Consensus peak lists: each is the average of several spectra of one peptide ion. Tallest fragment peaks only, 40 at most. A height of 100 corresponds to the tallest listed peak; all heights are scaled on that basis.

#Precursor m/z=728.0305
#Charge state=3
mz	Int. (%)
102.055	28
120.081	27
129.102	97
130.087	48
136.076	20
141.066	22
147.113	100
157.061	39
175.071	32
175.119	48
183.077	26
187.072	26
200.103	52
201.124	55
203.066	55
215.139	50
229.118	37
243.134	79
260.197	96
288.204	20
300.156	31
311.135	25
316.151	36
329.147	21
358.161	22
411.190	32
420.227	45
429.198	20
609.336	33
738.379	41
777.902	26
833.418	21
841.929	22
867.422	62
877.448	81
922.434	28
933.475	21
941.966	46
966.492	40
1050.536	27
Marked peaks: 147.113 [y1 +K], 260.197 [y2 +L], 420.227 [y3 +C(+57.02)], 922.434 [y7], 1050.536 [y8 +K], 777.902 [y12^2], 841.929 [y13^2 +Q], 877.448 [y14^2 +A], 941.966 [y15^2 +E], 187.072 [b2 +AD], 300.156 [b3 +L], 429.198 [b4 +E], 129.102 [y1-H2O], 130.087 [y1-NH3], 833.418 [y13-NH3^2], 411.190 [b4-H2O], 200.103 [int(AQ)], 201.124 [int(DL-CO)], 215.139 [int(LE-CO)], 229.118 [int(DL)], 243.134 [int(LE)], 311.135 [int(EAQ-H2O)], 329.147 [int(EAQ)], 358.161 [int(DLE)], 102.055 [imm(E)], 136.076 [imm(Y)]
Top candidate: ADLEAQVEYLKEELMC(+57.02)LK
Posterior probability: 99%
Next best: none in contention
PTMs: carbamidomethylation on C16
Molecular formula: C95H156N22O32S2
Theoretical neutral mass: 2181.0697 Da
Order not fixed by the main ion series: A1-D2, V7-L10, E12-M15

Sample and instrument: The material is from Homo sapiens. Peptides were fragmented with HCD.